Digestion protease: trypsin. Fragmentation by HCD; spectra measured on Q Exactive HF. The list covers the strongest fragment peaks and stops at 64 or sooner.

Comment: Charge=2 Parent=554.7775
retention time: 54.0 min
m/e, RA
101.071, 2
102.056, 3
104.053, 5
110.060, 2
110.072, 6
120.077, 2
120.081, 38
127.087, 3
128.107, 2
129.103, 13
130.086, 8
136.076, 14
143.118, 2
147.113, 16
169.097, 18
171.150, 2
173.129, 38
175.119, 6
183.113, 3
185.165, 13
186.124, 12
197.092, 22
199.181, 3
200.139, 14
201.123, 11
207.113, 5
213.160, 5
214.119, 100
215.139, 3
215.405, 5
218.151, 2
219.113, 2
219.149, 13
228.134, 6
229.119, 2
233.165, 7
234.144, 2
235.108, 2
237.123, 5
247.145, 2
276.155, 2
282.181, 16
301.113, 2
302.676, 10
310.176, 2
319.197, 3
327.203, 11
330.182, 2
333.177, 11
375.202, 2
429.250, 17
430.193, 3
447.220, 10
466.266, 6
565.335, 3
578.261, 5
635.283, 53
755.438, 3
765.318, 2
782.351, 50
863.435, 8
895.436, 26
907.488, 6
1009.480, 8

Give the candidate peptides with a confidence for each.
VNLFGMNGEK
ID confidence: firm

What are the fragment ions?
147.11,y1
276.16,y2
333.18,y3
447.22,y4
578.26,y5
635.28,y6
782.35,y7
895.44,y8
1009.48,y9
214.12,b2
327.20,b3
129.10,y1-H2O
130.09,y1-NH3
430.19,y4-NH3
765.32,y7-NH3
197.09,b2-NH3
310.18,b3-NH3
186.12,a2
200.14,int NL-CO
228.13,int NL
301.11,int NGE
375.20,int NLF
102.06,E immonium
104.05,M immonium
120.08,F immonium

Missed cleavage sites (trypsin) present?
It has none.

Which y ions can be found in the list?
y1, y2, y3, y4, y5, y6, y7, y8 and y9.